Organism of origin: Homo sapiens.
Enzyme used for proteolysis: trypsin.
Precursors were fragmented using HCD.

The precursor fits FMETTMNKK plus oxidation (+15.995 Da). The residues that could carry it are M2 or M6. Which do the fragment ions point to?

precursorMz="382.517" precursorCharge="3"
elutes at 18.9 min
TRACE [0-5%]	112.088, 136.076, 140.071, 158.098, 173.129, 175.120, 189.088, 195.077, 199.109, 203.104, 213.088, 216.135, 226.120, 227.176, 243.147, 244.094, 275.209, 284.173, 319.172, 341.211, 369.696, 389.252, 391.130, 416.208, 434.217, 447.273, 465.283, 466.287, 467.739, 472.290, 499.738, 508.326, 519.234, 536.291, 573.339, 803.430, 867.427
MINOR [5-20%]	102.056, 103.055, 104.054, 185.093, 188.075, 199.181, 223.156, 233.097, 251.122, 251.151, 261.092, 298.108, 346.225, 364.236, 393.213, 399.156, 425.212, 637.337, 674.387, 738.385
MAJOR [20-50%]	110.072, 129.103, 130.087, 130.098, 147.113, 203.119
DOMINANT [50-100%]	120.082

M6, not M2, is consistent with y6 2+ at 369.696, y5 at 637.337 and y6 at 738.385. The peptide is FMETTM[Oxidation]NKK, with the modification on M6.

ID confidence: very high, 99%
Fragment matches: 102.056 [immonium E], 104.054 [immonium M], 120.082 [immonium F], 129.103 [y1-H2O], 130.087 [y1-NH3], 147.113 [y1], 185.093 [internal TT-H2O], 203.104 [internal TT], 233.097 [internal ME-CO], 243.147 [internal NK], 251.122 [a2], 261.092 [internal ME], 275.209 [y2], 319.172 [y5 2+], 369.696 [y6 2+], 389.252 [y3], 425.212 [y7-H2O 2+], 434.217 [y7 2+], 467.739 [y8-CH4SO 2+], 472.290 [y4-CH4SO], 499.738 [y8 2+], 536.291 [y4], 573.339 [y5-CH4SO], 637.337 [y5], 674.387 [y6-CH4SO], 738.385 [y6], 803.430 [y7-CH4SO], 867.427 [y7]